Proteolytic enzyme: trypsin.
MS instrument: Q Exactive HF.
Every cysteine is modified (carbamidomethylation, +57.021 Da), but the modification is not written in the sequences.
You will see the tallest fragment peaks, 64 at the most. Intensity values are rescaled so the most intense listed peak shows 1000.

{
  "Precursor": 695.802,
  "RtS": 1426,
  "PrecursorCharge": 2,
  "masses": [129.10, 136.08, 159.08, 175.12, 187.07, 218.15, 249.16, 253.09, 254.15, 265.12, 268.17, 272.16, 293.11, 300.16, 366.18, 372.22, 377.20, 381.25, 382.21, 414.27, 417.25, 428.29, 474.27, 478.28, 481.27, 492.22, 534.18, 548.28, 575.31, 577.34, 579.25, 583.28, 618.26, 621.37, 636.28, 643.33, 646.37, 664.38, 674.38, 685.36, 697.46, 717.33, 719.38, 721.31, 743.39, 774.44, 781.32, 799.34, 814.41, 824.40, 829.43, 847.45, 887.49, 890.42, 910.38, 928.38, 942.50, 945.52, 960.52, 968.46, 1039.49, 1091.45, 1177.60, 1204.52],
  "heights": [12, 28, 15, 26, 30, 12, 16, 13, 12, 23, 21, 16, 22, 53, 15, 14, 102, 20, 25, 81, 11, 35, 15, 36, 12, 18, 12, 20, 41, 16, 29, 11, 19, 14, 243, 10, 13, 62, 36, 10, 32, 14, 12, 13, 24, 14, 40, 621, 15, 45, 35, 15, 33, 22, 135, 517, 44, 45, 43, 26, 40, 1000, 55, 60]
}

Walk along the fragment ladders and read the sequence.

The precursor sits at m/z 695.802 with charge 2+, so the neutral mass is 1389.589 Da.

y series, read from the C-terminus, starting from water plus a proton (19.018):
y1 175.12: +156.10 = R
y3 377.20: +202.08 = tentatively A + M, or T + T, order unknown
y4 492.22: +115.02 = D
y5 579.25: +87.03 = S
y6 636.28: +57.03 = G
y7 799.34: +163.06 = Y
y8 928.38: +129.04 = E
y9 1091.45: +163.07 = Y
y10 1204.52: +113.07 = L/I
The last y ion falls 186.08 short of MH+, which corresponds to tentatively W, or A + D, or E + G, order unknown

Stepping through the b ions from the N-terminus, beginning from a proton (1.007):
b ion 187.07: +186.06 = tentatively W, or A + D, or E + G, order unknown
b ion 300.16: +113.09 = L/I

What the steps support is <186.06>LYEYGSD<202.08>R; they leave the rest open. L stands for leucine or isoleucine, which have the same mass.

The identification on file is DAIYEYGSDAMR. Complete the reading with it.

DA accounts for the 186.06 gap (calc. 186.064).
AM accounts for the 202.08 gap (calc. 202.078).
Calculated mass 1389.587 Da; observed 1389.589 Da.

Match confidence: 99%
Fragment ions: 175.12 -> y1; 377.20 -> y3; 492.22 -> y4; 579.25 -> y5; 636.28 -> y6; 799.34 -> y7; 928.38 -> y8; 1091.45 -> y9; 1204.52 -> y10; 187.07 -> b2; 300.16 -> b3; 781.32 -> y7-H2O; 159.08 -> a2; 272.16 -> a3; 265.12 -> int(YE-CO); 293.11 -> int(YE); 136.08 -> imm. Y
Likely interfering peptide: EKHPNLQIIAGNVVTGAQAK/3 at m/z 696.72, with 218.15 -> y2; 417.25 -> y4; 474.27 -> y5; 575.31 -> y6; 674.38 -> y7; 847.45 -> b7; 887.49 -> y9; 960.52 -> b8